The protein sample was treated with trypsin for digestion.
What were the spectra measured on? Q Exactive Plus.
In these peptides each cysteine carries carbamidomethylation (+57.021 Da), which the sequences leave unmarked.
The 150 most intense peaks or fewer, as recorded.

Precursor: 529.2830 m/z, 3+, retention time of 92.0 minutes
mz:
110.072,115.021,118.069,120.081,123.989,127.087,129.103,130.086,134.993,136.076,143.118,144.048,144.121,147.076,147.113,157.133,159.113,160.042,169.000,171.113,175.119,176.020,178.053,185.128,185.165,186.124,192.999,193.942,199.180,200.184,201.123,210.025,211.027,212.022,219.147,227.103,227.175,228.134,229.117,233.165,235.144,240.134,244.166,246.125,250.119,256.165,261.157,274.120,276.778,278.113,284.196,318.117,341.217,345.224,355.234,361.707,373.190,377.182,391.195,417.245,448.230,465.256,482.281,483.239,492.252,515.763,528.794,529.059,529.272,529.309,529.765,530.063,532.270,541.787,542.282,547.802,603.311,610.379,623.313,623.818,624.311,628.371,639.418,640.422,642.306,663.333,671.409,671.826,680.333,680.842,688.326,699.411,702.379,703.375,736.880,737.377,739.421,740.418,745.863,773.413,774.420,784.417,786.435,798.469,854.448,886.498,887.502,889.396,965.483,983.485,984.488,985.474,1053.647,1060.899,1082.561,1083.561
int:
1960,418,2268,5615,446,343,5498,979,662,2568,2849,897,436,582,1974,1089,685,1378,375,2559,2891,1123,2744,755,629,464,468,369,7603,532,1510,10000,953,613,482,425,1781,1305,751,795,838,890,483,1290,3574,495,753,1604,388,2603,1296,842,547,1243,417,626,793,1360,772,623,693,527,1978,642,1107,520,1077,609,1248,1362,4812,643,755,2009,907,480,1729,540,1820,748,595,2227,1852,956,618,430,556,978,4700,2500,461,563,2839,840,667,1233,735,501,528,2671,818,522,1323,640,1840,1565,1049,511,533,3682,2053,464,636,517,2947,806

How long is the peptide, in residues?
Peptide length = 13 residues.

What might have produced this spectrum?
1. IINYVEDEKHGIR (0.99)

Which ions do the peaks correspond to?
a2 at 199.18, y11^2+ at 680.33, y8 at 983.49, y9 at 1082.56, y1 at 175.12, imm(Y) at 136.08, y8 isotope at 984.49, y9^2+ at 541.79, y4 at 482.28, imm(H) at 110.07, y7 at 854.45, y10^2+ at 623.31, b2 at 227.18, internal NYV at 377.18, y3 at 345.22, y8^2+ at 492.25, y11-NH3^2+ at 671.83, y9 isotope at 1083.56, internal INY at 391.20, y10^2+ isotope at 623.82, y6 at 739.42, y12^2+ at 736.88, y8-H2O^2+ at 483.24, y6-NH3^2+ at 361.71, b3 at 341.22, y5 at 610.38, y8-H2O at 965.48, a2 isotope at 200.18, y4-NH3 at 465.26, y6 isotope at 740.42

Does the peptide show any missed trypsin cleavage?
No cut occurred after K9, so the count is 1.

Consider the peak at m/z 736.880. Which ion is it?
The peak at m/z 736.880 is the ion y12^2+, which here means the last 12 residues (INYVEDEKHGIR), charge 2+.

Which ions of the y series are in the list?
y1, y3, y4, y5, y6, y7, y8, y9, y10, y11 and y12.

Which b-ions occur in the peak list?
b2 and b3.